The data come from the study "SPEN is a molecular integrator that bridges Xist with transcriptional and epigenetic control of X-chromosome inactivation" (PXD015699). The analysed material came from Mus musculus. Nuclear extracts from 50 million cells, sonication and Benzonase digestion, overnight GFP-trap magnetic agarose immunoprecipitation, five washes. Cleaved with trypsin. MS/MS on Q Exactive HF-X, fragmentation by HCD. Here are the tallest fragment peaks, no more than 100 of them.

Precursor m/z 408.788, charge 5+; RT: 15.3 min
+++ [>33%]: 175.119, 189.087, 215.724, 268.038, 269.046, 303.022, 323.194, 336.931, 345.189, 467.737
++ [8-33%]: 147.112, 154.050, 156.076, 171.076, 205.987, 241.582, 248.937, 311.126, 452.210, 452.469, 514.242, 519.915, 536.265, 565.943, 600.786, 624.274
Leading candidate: SEEHNDKEHSSDKGRER
Confidence: strong
Other possibilities: -
Molecular formula: C79H126N30O34; Monoisotopic mass: 2038.9053 Da; Backbone bonds with an ion: 6 of 16; Source protein: Arginine/serine-rich coiled-coil protein 2 (Rsrc2, A2RTL5); Position in protein: 26-42; Organism: Mus musculus
Matched peaks: 175.119 y1 | 323.194 y5++ | 467.737 y8++ | 536.265 y9++ | 600.786 y10++ | 519.915 y13+++ | 189.087 a2